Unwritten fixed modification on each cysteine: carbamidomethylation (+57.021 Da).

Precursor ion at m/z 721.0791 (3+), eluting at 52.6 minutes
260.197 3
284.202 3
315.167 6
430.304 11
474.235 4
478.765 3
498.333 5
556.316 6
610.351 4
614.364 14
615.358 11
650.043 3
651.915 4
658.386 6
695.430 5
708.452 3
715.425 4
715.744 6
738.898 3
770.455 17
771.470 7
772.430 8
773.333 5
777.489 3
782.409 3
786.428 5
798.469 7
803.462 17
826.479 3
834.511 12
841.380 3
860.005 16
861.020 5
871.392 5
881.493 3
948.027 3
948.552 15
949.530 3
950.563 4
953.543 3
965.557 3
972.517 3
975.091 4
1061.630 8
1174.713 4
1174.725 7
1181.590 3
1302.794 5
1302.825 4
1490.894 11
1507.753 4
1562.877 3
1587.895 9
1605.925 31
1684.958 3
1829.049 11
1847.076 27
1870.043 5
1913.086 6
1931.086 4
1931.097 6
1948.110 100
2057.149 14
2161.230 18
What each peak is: {"y2": 260.197, "y4": 430.304, "y7": 777.489, "y8": 834.511, "y9": 948.552, "y10": 1061.630, "y11": 1174.725, "y12": 1302.825, "y12^2": 651.915, "y13^2": 695.430, "y14": 1490.894, "y15": 1605.925, "y15^2": 803.462, "y16^2": 860.005, "y17": 1847.076, "y18": 1948.110, "y18^3": 650.043, "b3": 315.167, "b5": 556.316, "y15-18": 1587.895, "y17-18": 1829.049, "y18-17": 1931.086, "y18-18^2": 965.557, "precursor": 2161.230}
Sequence: NVTQIN[Deamidated]TSKLINGAYIGILK (99%)
PTMs: deamidation on N6 | Calculated mass: 2160.2154 Da | Mass error: +0.0 ppm | Matched intensity: 62% | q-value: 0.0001 | Protein: T9SS C-terminal target domain-containing protein (D1632_10965, A0A3M7LF37) | Taxon: Chryseobacterium nematophagum

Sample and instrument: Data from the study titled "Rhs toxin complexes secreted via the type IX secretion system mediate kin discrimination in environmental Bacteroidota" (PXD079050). Species of origin: Chryseobacterium nematophagum. The protein sample was treated with trypsin for digestion. The experiment used timsTOF HT as its mass spectrometer.